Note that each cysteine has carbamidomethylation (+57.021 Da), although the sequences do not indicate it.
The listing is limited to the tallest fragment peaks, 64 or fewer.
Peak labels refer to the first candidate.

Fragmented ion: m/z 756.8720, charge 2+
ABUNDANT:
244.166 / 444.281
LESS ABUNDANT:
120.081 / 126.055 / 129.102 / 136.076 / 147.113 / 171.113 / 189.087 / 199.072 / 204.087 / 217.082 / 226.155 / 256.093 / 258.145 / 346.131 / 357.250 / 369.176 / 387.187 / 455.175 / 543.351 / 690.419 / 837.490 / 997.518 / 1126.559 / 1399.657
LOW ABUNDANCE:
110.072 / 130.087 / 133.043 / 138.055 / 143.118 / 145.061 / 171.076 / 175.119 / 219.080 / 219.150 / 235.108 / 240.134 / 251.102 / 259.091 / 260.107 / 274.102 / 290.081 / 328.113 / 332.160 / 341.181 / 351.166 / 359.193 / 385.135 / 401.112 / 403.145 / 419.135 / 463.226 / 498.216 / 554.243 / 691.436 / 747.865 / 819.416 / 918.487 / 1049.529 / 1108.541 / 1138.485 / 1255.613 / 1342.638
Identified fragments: 147.113 y1 +K | 244.166 y2 +P | 357.250 y3 +L | 444.281 y4 +S | 543.351 y5 +V | 690.419 y6 +F | 837.490 y7 +F | 997.518 y8 +C | 1126.559 y9 +E | 1255.613 y10 +E | 1342.638 y11 +S | 1399.657 y12 +G | 171.113 b2 +LG | 258.145 b3 +S | 387.187 b4 +E | 129.102 y1-H2O | 130.087 y1-NH3 | 226.155 y2-H2O | 1108.541 y9-H2O | 240.134 b3-H2O | 369.176 b4-H2O | 498.216 b5-H2O | 1138.485 b10-H2O | 143.118 a2 | 359.193 a4 | 747.865 precursor-H2O^2 | 145.061 internal GS | 189.087 internal SE-CO | 199.072 internal SE-H2O | 217.082 internal SE | 256.093 internal GSE-H2O | 259.091 internal EE | 274.102 internal GSE | 290.081 internal EC | 403.145 internal GSEE | 455.175 internal CFF | 554.243 internal CFFV | 120.081 imm F | 133.043 imm C(cam)
Match: LGSEECFFVSLPK
Match confidence: 99%
Modified residues: only the fixed ones
Formula: C69H105N15O21S
Calculated monoisotopic mass: 1511.7330 Da
Precursor mass error: -2.4 ppm
Explained intensity: 80%
Backbone bonds with an ion: 12 of 12
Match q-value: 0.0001
Organism: Psylliodes chrysocephalus
Measured neutral mass: 1511.729 Da

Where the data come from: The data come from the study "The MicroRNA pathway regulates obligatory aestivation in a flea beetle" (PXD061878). Organism(s): Psylliodes chrysocephalus. Recorded for this sample: material: whole body, adult females (pool of 4). The digesting enzyme was trypsin. Spectra from Q Exactive, fragmentation method HCD.